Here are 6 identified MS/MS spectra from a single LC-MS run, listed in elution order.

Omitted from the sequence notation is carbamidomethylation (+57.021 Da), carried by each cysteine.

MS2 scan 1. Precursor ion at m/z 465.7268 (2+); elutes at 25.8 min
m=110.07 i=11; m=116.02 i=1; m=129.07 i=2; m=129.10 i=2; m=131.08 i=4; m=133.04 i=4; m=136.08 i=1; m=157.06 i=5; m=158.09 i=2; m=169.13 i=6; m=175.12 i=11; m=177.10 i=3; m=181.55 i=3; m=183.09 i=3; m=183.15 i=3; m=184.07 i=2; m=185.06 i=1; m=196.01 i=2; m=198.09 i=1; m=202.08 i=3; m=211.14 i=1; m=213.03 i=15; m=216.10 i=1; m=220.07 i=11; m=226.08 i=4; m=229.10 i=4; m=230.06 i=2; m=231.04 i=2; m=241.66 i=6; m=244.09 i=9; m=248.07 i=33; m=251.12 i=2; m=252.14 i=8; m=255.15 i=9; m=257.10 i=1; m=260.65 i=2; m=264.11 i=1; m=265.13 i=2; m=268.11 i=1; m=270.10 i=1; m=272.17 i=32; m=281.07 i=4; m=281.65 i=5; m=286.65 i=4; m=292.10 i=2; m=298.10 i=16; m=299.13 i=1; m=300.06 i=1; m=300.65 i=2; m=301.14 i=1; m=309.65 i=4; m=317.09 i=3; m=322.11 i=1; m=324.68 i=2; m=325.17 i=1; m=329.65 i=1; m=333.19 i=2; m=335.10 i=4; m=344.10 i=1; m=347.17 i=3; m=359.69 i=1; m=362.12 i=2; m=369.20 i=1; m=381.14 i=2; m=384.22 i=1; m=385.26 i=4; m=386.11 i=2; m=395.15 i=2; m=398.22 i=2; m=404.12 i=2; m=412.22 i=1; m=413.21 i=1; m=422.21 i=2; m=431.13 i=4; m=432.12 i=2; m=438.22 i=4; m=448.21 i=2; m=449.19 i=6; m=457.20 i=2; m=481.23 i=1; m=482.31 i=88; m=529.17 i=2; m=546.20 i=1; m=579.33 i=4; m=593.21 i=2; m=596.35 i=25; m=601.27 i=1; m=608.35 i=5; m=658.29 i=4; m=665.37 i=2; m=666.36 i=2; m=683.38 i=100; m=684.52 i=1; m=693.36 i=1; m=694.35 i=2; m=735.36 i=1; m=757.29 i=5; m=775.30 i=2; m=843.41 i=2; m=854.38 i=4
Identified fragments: 175.12 [y1+], 272.17 [y2+], 385.26 [y3+], 482.31 [y4+], 241.66 [y4++], 596.35 [y5+], 683.38 [y6+], 843.41 [y7+], 422.21 [y7++], 248.07 [b2+], 335.10 [b3+], 546.20 [b5+], 158.09 [y1-NH3+], 255.15 [y2-NH3+], 579.33 [y5-NH3+], 665.37 [y6-H2O+], 666.36 [y6-NH3+], 333.19 [y6-H2O++], 413.21 [y7-H2O++], 230.06 [b2-H2O+], 317.09 [b3-H2O+], 431.13 [b4-H2O+], 432.12 [b4-NH3+], 529.17 [b5-NH3+], 220.07 [a2+], 183.15 [int(PI-CO)], 184.07 [int(SN-H2O)], 202.08 [int(SN)], 211.14 [int(PI)], 299.13 [int(SNP)], 344.10 [int(CSN-H2O)], 362.12 [int(CSN)], 412.22 [int(SNPI)], 133.04 [immonium C(cam)]
Suggested sequence: SCSNPIPR
Match confidence: secure, 99%
Precursor mass error: +0.2 ppm; Matched intensity: 64%; Cleavages seen: 7 of 7; Residues the ladder does not order: none

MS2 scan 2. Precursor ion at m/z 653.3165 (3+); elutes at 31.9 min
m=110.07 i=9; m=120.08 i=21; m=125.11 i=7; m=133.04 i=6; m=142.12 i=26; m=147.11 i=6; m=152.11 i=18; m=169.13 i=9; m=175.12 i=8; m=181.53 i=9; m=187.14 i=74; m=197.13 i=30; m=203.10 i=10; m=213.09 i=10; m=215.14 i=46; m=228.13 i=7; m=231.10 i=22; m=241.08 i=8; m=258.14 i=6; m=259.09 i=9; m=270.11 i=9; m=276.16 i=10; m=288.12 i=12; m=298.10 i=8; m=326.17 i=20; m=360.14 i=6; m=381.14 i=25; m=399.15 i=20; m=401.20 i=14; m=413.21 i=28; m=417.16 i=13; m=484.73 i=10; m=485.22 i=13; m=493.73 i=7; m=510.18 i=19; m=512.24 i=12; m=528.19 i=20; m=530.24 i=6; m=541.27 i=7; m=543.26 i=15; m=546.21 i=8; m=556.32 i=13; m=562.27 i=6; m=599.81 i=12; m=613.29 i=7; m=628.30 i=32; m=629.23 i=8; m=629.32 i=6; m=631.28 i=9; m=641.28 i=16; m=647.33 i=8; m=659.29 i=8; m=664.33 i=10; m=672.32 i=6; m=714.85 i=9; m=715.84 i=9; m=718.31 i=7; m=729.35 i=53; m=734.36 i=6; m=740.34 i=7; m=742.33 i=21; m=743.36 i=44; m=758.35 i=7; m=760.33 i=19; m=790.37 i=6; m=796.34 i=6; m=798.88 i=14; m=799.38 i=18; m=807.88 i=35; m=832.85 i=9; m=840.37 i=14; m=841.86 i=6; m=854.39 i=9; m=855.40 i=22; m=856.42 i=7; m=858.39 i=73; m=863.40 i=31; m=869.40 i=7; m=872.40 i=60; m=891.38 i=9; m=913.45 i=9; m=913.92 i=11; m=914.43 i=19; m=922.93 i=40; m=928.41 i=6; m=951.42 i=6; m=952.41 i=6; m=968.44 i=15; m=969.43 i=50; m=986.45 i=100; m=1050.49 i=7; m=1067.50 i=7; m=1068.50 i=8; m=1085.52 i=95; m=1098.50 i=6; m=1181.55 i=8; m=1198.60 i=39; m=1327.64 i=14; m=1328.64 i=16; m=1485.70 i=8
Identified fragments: 147.11 [y1+], 276.16 [y2+], 413.21 [y3+], 541.27 [y4+], 628.30 [y5+], 729.35 [y6+], 858.39 [y7+], 986.45 [y8+], 493.73 [y8++], 1085.52 [y9+], 543.26 [y9++], 1198.60 [y10+], 599.81 [y10++], 1327.64 [y11+], 664.33 [y11++], 714.85 [y12++], 1485.70 [y13+], 743.36 [y13++], 807.88 [y14++], 872.40 [y15++], 922.93 [y16++], 215.14 [b2+], 530.24 [b5+], 760.33 [b7+], 258.14 [y2-H2O+], 968.44 [y8-H2O+], 969.43 [y8-NH3+], 484.73 [y8-H2O++], 1067.50 [y9-H2O+], 1068.50 [y9-NH3+], 734.36 [y13-H2O++], 798.88 [y14-H2O++], 863.40 [y15-H2O++], 913.92 [y16-H2O++], 197.13 [b2-H2O+], 326.17 [b3-H2O+], 512.24 [b5-H2O+], 613.29 [b6-H2O+], 742.33 [b7-H2O+], 855.40 [b8-H2O+], 187.14 [a2+], 203.10 [int(TE-CO)], 213.09 [int(TE-H2O)], 228.13 [int(VQ)], 231.10 [int(TE)], 241.08 [int(EE-H2O)], 259.09 [int(EE)], 270.11 [int(EGT-H2O)], 288.12 [int(EGT)], 360.14 [int(TEE)], 401.20 [int(GTEI)], 417.16 [int(TEEG)], 110.07 [immonium H], 799.38 [y14-H2O++ isotope], 914.43 [y16-H2O++ isotope], 1328.64 [y11+ isotope]
Suggested sequence: LTEEGTEIVQETSQHEK
Match confidence: secure, 99%
Precursor mass error: +0.0 ppm; Matched intensity: 74%; Cleavages seen: 16 of 16; Residues the ladder does not order: none

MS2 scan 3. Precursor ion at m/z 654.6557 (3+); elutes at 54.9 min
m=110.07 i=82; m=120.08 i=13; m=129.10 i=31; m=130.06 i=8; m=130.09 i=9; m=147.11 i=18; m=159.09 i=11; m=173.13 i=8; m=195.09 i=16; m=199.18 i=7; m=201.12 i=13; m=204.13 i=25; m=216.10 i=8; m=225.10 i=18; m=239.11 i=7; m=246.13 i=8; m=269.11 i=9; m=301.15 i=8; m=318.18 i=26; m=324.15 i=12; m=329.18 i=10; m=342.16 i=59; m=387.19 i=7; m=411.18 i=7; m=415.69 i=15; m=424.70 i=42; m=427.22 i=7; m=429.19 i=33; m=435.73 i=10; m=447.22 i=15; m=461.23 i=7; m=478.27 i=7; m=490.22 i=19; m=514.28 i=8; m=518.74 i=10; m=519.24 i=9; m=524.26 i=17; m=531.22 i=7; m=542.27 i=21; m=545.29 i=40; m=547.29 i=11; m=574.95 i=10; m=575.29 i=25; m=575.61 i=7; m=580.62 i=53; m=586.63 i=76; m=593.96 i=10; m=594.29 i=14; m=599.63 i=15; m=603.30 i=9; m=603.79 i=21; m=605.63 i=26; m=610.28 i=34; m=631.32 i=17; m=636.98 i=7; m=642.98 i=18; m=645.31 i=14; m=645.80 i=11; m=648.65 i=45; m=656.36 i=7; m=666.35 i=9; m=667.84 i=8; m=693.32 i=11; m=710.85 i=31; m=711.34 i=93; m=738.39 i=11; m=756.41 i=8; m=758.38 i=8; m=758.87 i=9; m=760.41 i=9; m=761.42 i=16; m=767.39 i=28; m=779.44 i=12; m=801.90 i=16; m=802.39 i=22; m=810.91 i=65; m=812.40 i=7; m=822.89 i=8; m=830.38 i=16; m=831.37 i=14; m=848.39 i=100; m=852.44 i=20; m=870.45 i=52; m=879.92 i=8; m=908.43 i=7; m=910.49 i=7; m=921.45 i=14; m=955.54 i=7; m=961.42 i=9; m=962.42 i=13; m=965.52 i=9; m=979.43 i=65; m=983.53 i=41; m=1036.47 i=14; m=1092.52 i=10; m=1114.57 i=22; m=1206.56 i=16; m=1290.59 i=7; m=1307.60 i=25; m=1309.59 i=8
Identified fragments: 147.11 [y1+], 204.13 [y2+], 318.18 [y3+], 447.22 [y4+], 610.28 [y5+], 711.34 [y6+], 848.39 [y7+], 424.70 [y7++], 979.43 [y8+], 490.22 [y8++], 1092.52 [y9+], 1206.56 [y10+], 603.79 [y10++], 1307.60 [y11+], 710.85 [y12++], 767.39 [y13++], 810.91 [y14++], 586.63 [y15+++], 605.63 [y16+++], 342.16 [b3+], 429.19 [b4+], 542.27 [b5+], 756.41 [b7+], 870.45 [b8+], 435.73 [b8++], 983.53 [b9+], 1114.57 [b10+], 758.38 [b13++], 822.89 [b14++], 879.92 [b15++], 908.43 [b16++], 129.10 [y1-H2O+], 130.09 [y1-NH3+], 301.15 [y3-NH3+], 693.32 [y6-H2O+], 830.38 [y7-H2O+], 831.37 [y7-NH3+], 415.69 [y7-H2O++], 961.42 [y8-H2O+], 962.42 [y8-NH3+], 1290.59 [y11-NH3+], 645.31 [y11-H2O++], 645.80 [y11-NH3++], 758.87 [y13-NH3++], 801.90 [y14-H2O++], 802.39 [y14-NH3++], 324.15 [b3-H2O+], 411.18 [b4-H2O+], 524.26 [b5-H2O+], 738.39 [b7-H2O+], 852.44 [b8-H2O+], 427.22 [b8-NH3++], 965.52 [b9-H2O+], 667.84 [b12-H2O++], 514.28 [a5+], 955.54 [a9+], 648.65 [parent-H2O+++], 173.13 [int(SL-CO)], 195.09 [int(GH)], 201.12 [int(SL)], 216.10 [int(TN)], 225.10 [int(HS)], 239.11 [int(HT)], 269.11 [int(MH)], 329.18 [int(ITN)], 531.22 [int(HTYE)], 110.07 [immonium H], 120.08 [immonium F]
Suggested sequence: FGHSLITNIMHTYENGK
Match confidence: secure, 99%
Precursor mass error: -0.6 ppm; Matched intensity: 79%; Cleavages seen: 16 of 16; Residues the ladder does not order: none

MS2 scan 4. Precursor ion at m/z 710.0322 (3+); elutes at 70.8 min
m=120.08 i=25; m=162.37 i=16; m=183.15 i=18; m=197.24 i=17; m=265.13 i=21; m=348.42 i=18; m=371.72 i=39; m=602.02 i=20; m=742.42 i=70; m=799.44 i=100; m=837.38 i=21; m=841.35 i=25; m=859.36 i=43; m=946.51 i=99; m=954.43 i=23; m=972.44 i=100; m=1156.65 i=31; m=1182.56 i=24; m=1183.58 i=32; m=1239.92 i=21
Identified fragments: 742.42 [y7+], 371.72 [y7++], 799.44 [y8+], 946.51 [y9+], 1156.65 [y11+], 265.13 [b4++], 859.36 [b7+], 972.44 [b8+], 841.35 [b7-H2O+], 954.43 [b8-H2O+], 120.08 [immonium F]
Suggested sequence: EVYHDTNLPLFGPNSIVGR
Match confidence: probable, 90%
Precursor mass error: -0.1 ppm; Matched intensity: 75%; Cleavages seen: 6 of 18; Residues the ladder does not order: E1-H4, D5-N7, P9-L10, P13-R19

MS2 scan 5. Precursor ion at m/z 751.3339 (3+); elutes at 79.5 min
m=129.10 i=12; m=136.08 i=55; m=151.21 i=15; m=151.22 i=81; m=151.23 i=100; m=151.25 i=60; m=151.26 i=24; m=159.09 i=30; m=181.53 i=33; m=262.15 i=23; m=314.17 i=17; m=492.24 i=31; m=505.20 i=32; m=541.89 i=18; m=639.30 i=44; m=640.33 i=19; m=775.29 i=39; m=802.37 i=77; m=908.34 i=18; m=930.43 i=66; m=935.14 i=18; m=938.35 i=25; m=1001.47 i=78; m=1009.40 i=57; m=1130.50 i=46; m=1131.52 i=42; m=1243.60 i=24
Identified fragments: 262.15 [y2+], 492.24 [y4+], 639.30 [y5+], 802.37 [y6+], 930.43 [y7+], 1001.47 [y8+], 1130.50 [y9+], 1243.60 [y10+], 775.29 [b8+], 938.35 [b9+], 1009.40 [b10+], 314.17 [int(ALE)], 136.08 [immonium Y]
Suggested sequence: M[Oxidation]DPAASDAYALEAQYFTESR
Match confidence: secure, 98%
Precursor mass error: +2.6 ppm; Matched intensity: 54%; Cleavages seen: 10 of 19; Residues the ladder does not order: M1-A8, T17-E18, S19-R20

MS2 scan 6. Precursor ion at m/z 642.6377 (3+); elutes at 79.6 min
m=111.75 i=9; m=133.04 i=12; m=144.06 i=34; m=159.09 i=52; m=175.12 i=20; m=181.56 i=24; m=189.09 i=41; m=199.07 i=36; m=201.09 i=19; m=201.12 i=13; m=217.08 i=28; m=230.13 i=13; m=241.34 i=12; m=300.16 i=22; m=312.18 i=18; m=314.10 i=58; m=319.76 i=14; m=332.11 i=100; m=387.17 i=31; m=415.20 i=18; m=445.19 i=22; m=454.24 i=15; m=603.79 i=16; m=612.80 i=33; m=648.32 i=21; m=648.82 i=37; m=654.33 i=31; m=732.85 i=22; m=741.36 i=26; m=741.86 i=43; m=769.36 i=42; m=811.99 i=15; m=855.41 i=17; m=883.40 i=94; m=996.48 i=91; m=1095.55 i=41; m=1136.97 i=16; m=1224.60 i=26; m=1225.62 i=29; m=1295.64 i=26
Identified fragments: 175.12 [y1+], 312.18 [y2+], 654.33 [y5+], 769.36 [y6+], 883.40 [y7+], 996.48 [y8+], 1095.55 [y9+], 1224.60 [y10+], 612.80 [y10++], 1295.64 [y11+], 648.32 [y11++], 741.36 [y12++], 855.41 [y14++], 217.08 [b2+], 332.11 [b3+], 445.19 [b4+], 603.79 [y10-H2O++], 732.85 [y12-NH3++], 199.07 [b2-H2O+], 314.10 [b3-H2O+], 189.09 [a2+], 201.09 [int(AE)], 300.16 [int(AEV)], 387.17 [int(WAE)], 415.20 [int(DLW)], 159.09 [immonium W], 741.86 [y12++ isotope]
Suggested sequence: DTDLWAEVLNDENVHR
Match confidence: secure, 99%
Precursor mass error: -0.1 ppm; Matched intensity: 80%; Cleavages seen: 12 of 15; Residues the ladder does not order: D1-T2, E12-V14

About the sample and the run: Organism: Lepeophtheirus salmonis. Recorded for this sample: material: cement (egg string material); time: adult female; extract: SDS-PAGE gel band at 100 kDa. The proteins were cleaved with trypsin. Fragment spectra were generated by HCD and measured on Orbitrap Eclipse.